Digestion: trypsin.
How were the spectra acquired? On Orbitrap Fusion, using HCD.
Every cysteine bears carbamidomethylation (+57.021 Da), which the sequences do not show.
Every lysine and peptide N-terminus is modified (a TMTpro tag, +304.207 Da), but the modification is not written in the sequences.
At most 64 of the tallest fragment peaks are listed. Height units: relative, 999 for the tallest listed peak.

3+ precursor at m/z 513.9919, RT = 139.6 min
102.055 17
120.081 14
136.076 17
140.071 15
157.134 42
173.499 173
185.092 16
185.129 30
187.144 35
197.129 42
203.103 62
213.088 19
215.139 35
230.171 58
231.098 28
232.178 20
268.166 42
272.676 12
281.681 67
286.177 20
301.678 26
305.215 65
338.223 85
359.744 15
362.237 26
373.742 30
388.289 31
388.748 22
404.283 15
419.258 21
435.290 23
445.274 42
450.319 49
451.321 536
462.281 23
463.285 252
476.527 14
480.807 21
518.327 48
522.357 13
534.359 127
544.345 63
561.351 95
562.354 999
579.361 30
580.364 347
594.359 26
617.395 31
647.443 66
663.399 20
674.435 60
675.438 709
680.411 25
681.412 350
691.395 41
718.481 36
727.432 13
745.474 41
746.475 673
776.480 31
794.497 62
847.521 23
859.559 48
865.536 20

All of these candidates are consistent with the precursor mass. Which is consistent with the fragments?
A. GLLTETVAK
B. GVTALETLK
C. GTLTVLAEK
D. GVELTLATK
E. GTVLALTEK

Answer: E
In terms of matched b and y ions, the counts are 3 for A, 5 for B, 5 for C, 2 for D and 11 for E.

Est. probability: 99%
Annotated peaks:
- 102.055: imm. E
- 157.134: LA-28 internal
- 185.129: LA internal
- 187.144: LT-28 internal
- 197.129: LT-18 internal
- 203.103: TE-28 internal
- 213.088: TE-18 internal
- 215.139: LT internal
- 231.098: TE internal
- 268.166: ALT-18 internal
- 281.681: y2-18^2
- 286.177: ALT internal
- 305.215: tag ion
- 362.237: b1
- 388.748: y4-18^2
- 435.290: a2
- 445.274: b2-18
- 451.321: y1
- 463.285: b2
- 480.807: y6-18^2
- 534.359: a3
- 544.345: b3-18
- 562.354: b3
- 580.364: y2
- 647.443: a4
- 663.399: y3-18
- 675.438: b4
- 681.412: y3
- 718.481: a5
- 746.475: b5
- 776.480: y4-18
- 794.497: y4
- 847.521: y5-18
- 859.559: b6
- 865.536: y5